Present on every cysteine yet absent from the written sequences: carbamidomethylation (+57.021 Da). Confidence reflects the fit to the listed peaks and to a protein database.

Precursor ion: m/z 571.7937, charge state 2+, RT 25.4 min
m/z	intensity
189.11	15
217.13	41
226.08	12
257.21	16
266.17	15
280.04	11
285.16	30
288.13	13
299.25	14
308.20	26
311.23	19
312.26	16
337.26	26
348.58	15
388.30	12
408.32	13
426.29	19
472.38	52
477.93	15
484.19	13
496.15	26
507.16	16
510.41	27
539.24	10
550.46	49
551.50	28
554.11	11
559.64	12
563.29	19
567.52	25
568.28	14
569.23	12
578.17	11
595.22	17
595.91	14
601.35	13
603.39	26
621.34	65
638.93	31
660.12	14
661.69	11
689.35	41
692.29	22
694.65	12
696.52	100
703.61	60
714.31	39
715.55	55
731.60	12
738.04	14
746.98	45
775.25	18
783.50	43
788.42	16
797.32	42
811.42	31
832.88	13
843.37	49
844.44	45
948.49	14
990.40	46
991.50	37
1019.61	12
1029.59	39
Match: IGQENEPSIR (highly likely)
Mods: none
Chemical formula: C47H79N15O18
Precursor error: +0.1 ppm
Bonds covered: 6 of 9
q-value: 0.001
Taxon: Mus musculus
Precursor neutral mass: 1141.573 Da
Peak labels: 288.13: y2, 299.25: b3, 472.38: y4, 601.35: y5, 715.55: y6, 1029.59: y9

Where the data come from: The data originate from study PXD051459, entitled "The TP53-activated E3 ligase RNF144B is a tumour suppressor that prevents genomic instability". The biological source of the sample is Mus musculus. Sample conditions: material: oncogene-expressing (E1A, HRas G12V) mouse embryonic fibroblasts; genotype: Rnf144b knockdown (shRNA); medium: DMEM with 10% FBS. Protein digestion was performed with trypsin. Setup: Orbitrap Eclipse, HCD. Fragments were measured at unit resolution, so match them within 0.5 m/z.